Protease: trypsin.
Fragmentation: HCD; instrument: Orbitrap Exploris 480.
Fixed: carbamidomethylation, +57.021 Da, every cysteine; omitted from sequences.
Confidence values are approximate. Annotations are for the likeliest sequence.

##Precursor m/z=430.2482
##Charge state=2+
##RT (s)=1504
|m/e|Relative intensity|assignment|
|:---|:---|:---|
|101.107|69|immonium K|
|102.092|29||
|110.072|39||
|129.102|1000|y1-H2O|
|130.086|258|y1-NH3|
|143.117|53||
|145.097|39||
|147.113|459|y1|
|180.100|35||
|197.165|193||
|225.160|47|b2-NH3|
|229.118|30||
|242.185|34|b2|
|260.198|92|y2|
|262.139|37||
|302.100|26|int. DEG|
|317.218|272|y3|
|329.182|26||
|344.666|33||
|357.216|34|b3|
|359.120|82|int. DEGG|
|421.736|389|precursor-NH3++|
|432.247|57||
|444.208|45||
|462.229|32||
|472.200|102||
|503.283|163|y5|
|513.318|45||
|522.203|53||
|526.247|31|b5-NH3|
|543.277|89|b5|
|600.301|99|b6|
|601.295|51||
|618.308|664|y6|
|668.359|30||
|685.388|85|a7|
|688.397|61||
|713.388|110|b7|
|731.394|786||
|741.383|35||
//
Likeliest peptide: IKDEGGLK
Posterior probability: 0.50
Other candidates: LKDALGDK [0.35]
The evidence is split between these peptides.